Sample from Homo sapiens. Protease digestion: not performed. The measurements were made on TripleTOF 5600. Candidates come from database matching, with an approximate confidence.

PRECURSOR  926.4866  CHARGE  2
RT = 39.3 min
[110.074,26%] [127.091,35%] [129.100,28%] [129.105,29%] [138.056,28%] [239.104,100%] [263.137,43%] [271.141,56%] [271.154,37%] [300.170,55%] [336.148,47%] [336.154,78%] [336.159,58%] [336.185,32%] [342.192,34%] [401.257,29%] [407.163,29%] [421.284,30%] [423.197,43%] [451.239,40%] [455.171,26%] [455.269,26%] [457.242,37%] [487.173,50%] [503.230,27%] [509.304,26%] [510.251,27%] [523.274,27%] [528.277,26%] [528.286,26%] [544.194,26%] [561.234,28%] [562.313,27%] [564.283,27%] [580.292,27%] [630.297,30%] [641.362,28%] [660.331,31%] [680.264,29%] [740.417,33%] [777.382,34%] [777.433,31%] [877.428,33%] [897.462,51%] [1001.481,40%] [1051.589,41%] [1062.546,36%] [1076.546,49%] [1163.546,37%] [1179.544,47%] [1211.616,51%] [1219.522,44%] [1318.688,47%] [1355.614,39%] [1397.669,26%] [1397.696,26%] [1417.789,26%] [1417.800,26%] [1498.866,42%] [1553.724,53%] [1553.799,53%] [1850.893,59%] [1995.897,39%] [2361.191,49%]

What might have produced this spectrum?
  LDIIWVNTPEHVVPYG (confidence 0.99)

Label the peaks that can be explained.
- 110.074: imm(H)
- 239.104: y2
- 336.154: y3
- 342.192: b3
- 455.269: b4
- 528.286: int(DIIW)
- 641.362: b5
- 740.417: b6
- 897.462: y8
- 1211.616: y11
- 1318.688: b11
- 1397.696: y12
- 1417.789: b12
- 1498.866: b13-18

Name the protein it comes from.
Endothelin-1 (EDN1, P05305), residues 69 to 84.

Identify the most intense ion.
m/z 239.104 is identified as y2, representing the last 2 residues (YG), charge 1+.

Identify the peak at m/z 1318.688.
The peak at m/z 1318.688 is b11: the first 11 residues (LDIIWVNTPEH), charge 1+.

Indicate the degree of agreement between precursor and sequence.
Expected m/z 926.4856; deviation +1.1 ppm.